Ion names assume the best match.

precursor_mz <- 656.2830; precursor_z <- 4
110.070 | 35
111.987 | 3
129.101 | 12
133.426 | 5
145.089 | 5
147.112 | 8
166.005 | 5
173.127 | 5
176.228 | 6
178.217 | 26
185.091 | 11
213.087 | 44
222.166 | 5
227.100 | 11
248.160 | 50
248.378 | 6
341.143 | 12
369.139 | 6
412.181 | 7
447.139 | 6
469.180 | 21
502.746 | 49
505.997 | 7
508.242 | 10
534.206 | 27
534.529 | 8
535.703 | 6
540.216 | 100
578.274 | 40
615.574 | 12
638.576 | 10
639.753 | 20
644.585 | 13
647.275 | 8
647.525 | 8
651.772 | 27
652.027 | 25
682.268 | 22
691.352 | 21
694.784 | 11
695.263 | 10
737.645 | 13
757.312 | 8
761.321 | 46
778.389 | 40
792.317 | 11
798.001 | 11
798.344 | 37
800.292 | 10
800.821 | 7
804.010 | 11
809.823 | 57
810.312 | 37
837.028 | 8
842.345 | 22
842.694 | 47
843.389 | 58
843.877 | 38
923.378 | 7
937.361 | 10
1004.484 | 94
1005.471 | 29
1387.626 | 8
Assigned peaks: y1+ = 147.112, y2+ = 248.160, y6+ = 578.274, y7+ = 691.352, y8+ = 778.389, y10+ = 1004.484, y10++ = 502.746, y17++ = 843.389, y22+++ = 737.645, y23+++ = 761.321, y24+++ = 804.010, y25+++ = 842.345, b2+ = 213.087, b3+ = 341.143, b4+ = 412.181, b8+ = 800.292, b9+ = 937.361, b9++ = 469.180, b16++ = 809.823, b16+++ = 540.216, b18+++ = 615.574, b19+++ = 644.585, b20+++ = 682.268, b24+++ = 792.317, y1-H2O+ = 129.101, b16-H2O++ = 800.821, a2+ = 185.091, precursor-H2O++++ = 651.772, precursor-NH3++++ = 652.027, internal PE = 227.100, imm H = 110.070, b16++ 13C = 810.312, y17++ 13C = 843.877, y10+ 13C = 1005.471
Proposed sequence: PDQAADSDHPSSAHSDPESLGGTDTK [0.90]
Modifications: none | Mass error: -3.2 ppm | Explained intensity: 75% | Cleavages seen: 12 of 25 | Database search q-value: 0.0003 | Order not fixed by the main ion series: A5-D8, P10-D16, P17-E18, G21-D24

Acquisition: Experimental condition: run type: standard; material: synthetic tryptic peptide pool. Acquisition: HCD on Orbitrap Fusion ETD. Sample: chemically synthesised peptides.